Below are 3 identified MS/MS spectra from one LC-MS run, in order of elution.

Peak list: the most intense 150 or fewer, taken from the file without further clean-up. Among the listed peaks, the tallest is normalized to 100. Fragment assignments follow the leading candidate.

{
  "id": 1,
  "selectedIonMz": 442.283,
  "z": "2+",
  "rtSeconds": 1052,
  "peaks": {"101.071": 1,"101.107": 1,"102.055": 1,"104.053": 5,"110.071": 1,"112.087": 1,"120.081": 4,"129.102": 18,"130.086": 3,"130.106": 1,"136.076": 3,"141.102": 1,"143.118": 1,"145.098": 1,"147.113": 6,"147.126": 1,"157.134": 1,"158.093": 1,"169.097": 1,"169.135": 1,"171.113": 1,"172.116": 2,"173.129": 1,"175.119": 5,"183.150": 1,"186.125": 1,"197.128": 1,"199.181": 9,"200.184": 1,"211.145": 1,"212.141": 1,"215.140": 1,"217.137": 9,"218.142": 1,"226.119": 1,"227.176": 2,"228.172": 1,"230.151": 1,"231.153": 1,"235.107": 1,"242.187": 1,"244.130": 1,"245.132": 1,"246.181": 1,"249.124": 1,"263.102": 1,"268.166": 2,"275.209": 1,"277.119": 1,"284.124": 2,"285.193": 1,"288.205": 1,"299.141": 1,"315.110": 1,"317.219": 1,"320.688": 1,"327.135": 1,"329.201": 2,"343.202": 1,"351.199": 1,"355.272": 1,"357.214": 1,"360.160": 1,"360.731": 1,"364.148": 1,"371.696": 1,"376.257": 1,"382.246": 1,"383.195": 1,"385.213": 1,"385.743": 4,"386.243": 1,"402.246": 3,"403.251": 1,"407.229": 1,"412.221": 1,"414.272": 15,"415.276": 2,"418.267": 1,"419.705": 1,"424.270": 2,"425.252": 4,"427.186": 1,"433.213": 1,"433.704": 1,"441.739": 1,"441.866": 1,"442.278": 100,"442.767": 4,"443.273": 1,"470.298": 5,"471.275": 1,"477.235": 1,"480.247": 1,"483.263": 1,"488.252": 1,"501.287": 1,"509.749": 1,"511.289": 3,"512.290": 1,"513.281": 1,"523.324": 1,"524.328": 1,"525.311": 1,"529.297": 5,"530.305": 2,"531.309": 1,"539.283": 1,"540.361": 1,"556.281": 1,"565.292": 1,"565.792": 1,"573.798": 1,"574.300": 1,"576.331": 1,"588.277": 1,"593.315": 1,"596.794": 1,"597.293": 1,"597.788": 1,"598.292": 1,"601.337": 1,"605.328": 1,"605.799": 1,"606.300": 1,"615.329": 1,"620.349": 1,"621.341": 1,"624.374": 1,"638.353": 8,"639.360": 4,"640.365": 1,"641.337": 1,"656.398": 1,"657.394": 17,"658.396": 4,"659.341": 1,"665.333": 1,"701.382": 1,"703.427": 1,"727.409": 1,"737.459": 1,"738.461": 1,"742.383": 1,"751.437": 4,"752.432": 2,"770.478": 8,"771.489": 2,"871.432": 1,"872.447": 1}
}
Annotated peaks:
147.113	y1
246.181	y2
317.219	y3
414.272	y4
529.297	y5
657.394	y6
329.201	y6 2+
770.478	y7
385.743	y7 2+
227.176	b2
355.272	b3
470.298	b4
737.459	b7
129.102	y1-H2O
130.086	y1-NH3
228.172	y2-H2O
511.289	y5-H2O
320.688	y6-NH3 2+
199.181	a2
141.102	PA-CO internal
143.118	AV-CO internal
169.097	PA internal
171.113	AV internal
242.187	LK internal
244.130	KD internal
268.166	PAV internal
284.124	DPA internal
357.214	LKD internal
383.195	DPAV internal
412.221	KDPA internal
101.107	immonium K
130.106	y1-H2O 13C
200.184	a2 13C
386.243	y7 2+ 13C
415.276	y4 13C
512.290	y5-H2O 13C
530.305	y5 13C
531.309	y5 13C2
658.396	y6 13C
738.461	b7 13C
771.489	y7 13C
Proposed sequence: ILKDPAVK
Certainty: probable, 90%
Alternatives: none
Protein: Succinate--CoA ligase [ADP-forming] subunit beta (sucC, F0RFX9)

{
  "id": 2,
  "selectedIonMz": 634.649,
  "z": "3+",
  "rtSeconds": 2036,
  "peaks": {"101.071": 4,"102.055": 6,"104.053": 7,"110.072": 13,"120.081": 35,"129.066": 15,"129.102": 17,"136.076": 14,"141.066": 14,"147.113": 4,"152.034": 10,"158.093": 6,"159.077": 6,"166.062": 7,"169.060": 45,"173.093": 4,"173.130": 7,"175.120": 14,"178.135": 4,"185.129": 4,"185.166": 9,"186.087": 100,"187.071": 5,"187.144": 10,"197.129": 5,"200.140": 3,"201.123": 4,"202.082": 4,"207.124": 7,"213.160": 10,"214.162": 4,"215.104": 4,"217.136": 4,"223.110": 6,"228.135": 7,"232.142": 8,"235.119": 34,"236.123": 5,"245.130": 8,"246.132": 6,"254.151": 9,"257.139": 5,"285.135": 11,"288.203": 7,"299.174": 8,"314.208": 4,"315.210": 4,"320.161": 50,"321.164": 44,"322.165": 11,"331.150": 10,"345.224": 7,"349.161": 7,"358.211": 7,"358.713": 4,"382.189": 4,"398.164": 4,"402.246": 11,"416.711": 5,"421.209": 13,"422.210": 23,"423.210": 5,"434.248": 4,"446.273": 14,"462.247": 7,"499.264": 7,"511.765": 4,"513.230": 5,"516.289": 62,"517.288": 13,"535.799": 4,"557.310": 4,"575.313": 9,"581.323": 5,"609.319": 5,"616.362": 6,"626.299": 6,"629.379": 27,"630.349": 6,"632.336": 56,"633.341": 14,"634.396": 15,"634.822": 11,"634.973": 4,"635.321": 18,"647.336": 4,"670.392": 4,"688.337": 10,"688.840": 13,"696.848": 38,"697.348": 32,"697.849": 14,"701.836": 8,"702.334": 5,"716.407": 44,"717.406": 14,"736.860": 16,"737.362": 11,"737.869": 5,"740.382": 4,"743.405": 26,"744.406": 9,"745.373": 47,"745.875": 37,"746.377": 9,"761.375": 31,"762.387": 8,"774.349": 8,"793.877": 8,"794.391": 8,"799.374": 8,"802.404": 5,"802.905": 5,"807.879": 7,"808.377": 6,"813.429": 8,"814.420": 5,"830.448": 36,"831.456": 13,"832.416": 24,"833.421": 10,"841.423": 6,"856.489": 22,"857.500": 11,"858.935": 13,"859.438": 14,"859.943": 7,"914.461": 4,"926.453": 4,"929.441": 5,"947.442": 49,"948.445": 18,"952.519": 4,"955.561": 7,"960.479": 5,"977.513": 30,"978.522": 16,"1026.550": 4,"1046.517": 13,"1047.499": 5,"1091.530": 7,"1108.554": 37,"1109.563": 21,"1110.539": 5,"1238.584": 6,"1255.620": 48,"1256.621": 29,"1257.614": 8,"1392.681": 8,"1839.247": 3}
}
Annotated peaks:
175.120	y1
288.203	y2
402.246	y3
516.289	y4
629.379	y5
716.407	y6
830.448	y7
977.513	y8
1108.554	y9
1255.620	y10
1392.681	y11
696.848	y11 2+
745.373	y12 2+
802.404	y13 2+
858.935	y14 2+
186.087	b2
299.174	b3
647.336	b6
794.391	b7
807.879	b14 2+
499.264	y4-NH3
813.429	y7-NH3
960.479	y8-NH3
1091.530	y9-NH3
1238.584	y10-NH3
688.337	y11-NH3 2+
736.860	y12-NH3 2+
793.877	y13-NH3 2+
914.461	y15-NH3 2+
169.060	b2-NH3
799.374	b14-NH3 2+
158.093	a2
173.130	SL-CO internal
200.140	IN-CO internal
201.123	SL internal
202.082	NS internal
207.124	PH-CO internal
228.135	IN internal
235.119	PH internal
257.139	HF-CO internal
285.135	HF internal
349.161	NPH internal
382.189	PHF internal
462.247	INPH internal
513.230	PHFM internal
101.071	immonium Q
104.053	immonium M
110.072	immonium H
120.081	immonium F
236.123	PH internal 13C
517.288	y4 13C
688.840	y11-NH3 2+ 13C
697.348	y11 2+ 13C
697.849	y11 2+ 13C2
717.406	y6 13C
737.362	y12-NH3 2+ 13C
737.869	y12-NH3 2+ 13C2
745.875	y12 2+ 13C
746.377	y12 2+ 13C2
802.905	y13 2+ 13C
808.377	b14 2+ 13C
831.456	y7 13C
859.438	y14 2+ 13C
859.943	y14 2+ 13C2
978.522	y8 13C
1109.563	y9 13C
1256.621	y10 13C
1257.614	y10 13C2
Proposed sequence: GQINPHFMFNSLNNIR
Certainty: probable, 90%
Alternatives: none
Protein: Signal transduction histidine kinase, LytS (Celly_2118, F0REG4)

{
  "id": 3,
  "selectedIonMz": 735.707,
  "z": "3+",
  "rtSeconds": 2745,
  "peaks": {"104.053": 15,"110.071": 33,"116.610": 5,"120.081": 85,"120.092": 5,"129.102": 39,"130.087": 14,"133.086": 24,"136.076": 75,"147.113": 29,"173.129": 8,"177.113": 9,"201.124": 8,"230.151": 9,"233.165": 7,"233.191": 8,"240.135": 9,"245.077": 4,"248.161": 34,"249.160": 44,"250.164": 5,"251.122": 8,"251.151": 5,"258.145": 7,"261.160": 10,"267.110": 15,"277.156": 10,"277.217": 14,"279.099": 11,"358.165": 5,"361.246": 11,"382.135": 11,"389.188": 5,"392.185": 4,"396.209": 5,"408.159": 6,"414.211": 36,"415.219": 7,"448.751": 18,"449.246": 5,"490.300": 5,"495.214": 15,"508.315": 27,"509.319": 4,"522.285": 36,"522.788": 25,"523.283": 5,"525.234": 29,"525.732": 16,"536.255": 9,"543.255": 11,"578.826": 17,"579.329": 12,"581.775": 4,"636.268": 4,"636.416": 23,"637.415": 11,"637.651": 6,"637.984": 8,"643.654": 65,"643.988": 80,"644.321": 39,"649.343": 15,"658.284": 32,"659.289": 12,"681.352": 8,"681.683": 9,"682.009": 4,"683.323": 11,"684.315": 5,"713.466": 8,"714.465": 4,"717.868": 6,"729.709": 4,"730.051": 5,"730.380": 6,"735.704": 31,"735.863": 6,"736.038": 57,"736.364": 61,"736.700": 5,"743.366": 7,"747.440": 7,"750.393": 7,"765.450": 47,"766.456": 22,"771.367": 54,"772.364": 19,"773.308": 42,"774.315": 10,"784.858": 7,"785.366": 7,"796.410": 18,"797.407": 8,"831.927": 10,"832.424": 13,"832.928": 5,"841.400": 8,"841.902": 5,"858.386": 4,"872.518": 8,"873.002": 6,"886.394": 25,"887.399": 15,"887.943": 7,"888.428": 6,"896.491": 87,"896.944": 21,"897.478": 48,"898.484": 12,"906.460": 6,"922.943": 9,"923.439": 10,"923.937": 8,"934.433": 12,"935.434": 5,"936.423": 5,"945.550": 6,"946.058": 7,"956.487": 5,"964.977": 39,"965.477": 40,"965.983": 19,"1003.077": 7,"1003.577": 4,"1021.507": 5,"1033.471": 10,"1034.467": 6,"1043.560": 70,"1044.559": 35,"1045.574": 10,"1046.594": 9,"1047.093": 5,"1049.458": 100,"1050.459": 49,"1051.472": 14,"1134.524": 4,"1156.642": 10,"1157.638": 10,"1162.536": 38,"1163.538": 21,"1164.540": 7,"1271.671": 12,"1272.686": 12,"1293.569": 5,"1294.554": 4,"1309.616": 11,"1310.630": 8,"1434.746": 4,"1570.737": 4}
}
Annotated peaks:
147.113	y1
248.161	y2
361.246	y3
508.315	y4
636.416	y5
765.450	y6
896.491	y7
448.751	y7 2+
1043.560	y8
522.285	y8 2+
1156.642	y9
578.826	y9 2+
1271.671	y10
1434.746	y11
717.868	y11 2+
831.927	y13 2+
964.977	y15 2+
643.654	y15 3+
1021.507	y16 2+
681.352	y16 3+
277.156	b2
414.211	b3
543.255	b4
658.284	b5
771.367	b6
934.433	b7
1049.458	b8
525.234	b8 2+
1162.536	b9
581.775	b9 2+
1309.616	b10
922.943	b14 2+
129.102	y1-H2O
130.087	y1-NH3
230.151	y2-H2O
490.300	y4-H2O
747.440	y6-H2O
887.943	y14-NH3 2+
396.209	b3-H2O
249.160	a2
729.709	prec-H2O 3+
735.704	prec 3+
233.165	IF-CO internal
240.135	EK-H2O internal
245.077	ED internal
251.151	LH internal
258.145	EK internal
261.160	IF internal
267.110	HE internal
279.099	YD internal
382.135	HED internal
389.188	MEK internal
392.185	DIY internal
408.159	FME internal
536.255	FMEK internal
104.053	immonium M
110.071	immonium H
120.081	immonium F
136.076	immonium Y
250.164	a2 13C
415.219	b3 13C
509.319	y4 13C
522.788	y8 2+ 13C
525.732	b8 2+ 13C
579.329	y9 2+ 13C
637.415	y5 13C
643.988	y15 3+ 13C
644.321	y15 3+ 13C2
659.289	b5 13C
681.683	y16 3+ 13C
736.038	prec 3+ 13C
766.456	y6 13C
772.364	b6 13C
832.424	y13 2+ 13C
832.928	y13 2+ 13C2
923.439	b14 2+ 13C
923.937	b14 2+ 13C2
935.434	b7 13C
965.477	y15 2+ 13C
965.983	y15 2+ 13C2
1044.559	y8 13C
1050.459	b8 13C
1157.638	y9 13C
1163.538	b9 13C
1164.540	b9 13C2
1310.630	b10 13C
Proposed sequence: YLHEDIYDIFMEKFITK
Certainty: secure, 99%
Alternatives: none
Protein: Lactaldehyde dehydrogenase (Celly_0411, F0RIC0)

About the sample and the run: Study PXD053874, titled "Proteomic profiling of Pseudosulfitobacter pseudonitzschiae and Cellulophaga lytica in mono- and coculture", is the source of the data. Species listed for the study: Cellulophaga lytica and Pseudosulfitobacter pseudonitzschiae. The sample: material: cells from agar colonies; medium: RMAR agar (1.2% agar). Digested with trypsin. Fragment spectra were generated by HCD and measured on Orbitrap Exploris 480.